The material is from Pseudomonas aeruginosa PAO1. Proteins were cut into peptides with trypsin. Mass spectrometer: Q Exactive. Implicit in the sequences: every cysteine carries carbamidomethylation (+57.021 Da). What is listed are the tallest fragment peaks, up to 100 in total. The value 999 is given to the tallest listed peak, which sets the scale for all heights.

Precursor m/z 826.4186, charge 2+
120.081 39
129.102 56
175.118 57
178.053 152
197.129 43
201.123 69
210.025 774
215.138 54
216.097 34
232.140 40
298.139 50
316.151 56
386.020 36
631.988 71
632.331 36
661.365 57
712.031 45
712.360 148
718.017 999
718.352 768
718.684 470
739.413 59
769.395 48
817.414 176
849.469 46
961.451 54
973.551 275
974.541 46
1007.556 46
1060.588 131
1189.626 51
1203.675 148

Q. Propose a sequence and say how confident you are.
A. DLSFESPKSPEIFR - almost certain

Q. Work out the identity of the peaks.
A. 175.118 -> y1, 661.365 -> y5, 973.551 -> y8, 1060.588 -> y9, 1189.626 -> y10, 712.360 -> y12++, 316.151 -> b3, 298.139 -> b3-H2O, 201.123 -> a2, 817.414 -> p-H2O++, 120.081 -> imm F

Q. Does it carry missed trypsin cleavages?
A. After K8; 1 in total.

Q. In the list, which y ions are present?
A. y1, y5, y8, y9, y10 and y12.

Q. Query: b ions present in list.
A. b3.

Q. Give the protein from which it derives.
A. Protein-export protein SecB (secB, Q9HU56), residues 26 to 39.